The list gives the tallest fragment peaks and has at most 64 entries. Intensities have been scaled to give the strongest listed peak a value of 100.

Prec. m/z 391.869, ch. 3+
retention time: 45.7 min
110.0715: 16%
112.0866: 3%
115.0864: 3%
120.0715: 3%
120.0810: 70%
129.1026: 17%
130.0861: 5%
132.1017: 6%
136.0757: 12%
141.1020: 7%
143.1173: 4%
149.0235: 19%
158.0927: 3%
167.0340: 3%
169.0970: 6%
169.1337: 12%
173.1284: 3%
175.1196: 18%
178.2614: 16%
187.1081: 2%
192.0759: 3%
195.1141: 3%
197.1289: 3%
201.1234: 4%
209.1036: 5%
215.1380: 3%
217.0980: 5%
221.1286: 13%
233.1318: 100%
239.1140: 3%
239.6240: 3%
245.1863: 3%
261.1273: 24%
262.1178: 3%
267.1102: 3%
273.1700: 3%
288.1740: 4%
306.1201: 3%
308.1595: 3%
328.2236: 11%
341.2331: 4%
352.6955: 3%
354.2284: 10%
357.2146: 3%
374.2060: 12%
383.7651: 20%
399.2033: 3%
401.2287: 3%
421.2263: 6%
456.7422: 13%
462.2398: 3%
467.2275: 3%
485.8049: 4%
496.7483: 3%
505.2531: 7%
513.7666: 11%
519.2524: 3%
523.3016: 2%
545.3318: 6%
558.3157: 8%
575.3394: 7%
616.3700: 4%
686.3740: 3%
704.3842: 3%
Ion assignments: 175.1196 -> y_1+ +R; 575.3394 -> y_4+ +PFR; 288.1740 -> y_4++; 704.3842 -> y_5+ +E; 352.6955 -> y_5++; 421.2263 -> y_6++ +H; 456.7422 -> y_7++ +A; 513.7666 -> y_8++ +N; 262.1178 -> b_2+ +FN; 158.0927 -> y_1-NH3+; 558.3157 -> y_4-NH3+; 686.3740 -> y_5-H2O+; 505.2531 -> y_8-NH3++; 401.2287 -> internal PFR; 110.0715 -> imm H; 112.0866 -> imm R-NH3; 120.0810 -> imm F
Candidate sequences:
- FNAHEPFRR (0.99)
PTMs: none; Theoretical neutral mass: 1172.5839 Da; Share of listed intensity explained: 32%; Bond coverage: 6 of 8; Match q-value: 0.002; Protein's organism: Homo sapiens; Precursor neutral mass: 1172.585 Da; Order not shown by the fragments: P6-R8

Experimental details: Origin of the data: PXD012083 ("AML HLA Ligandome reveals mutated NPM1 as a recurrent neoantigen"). Organism(s): Homo sapiens. The peptides were analyzed without enzymatic digestion. Precursors were fragmented using HCD.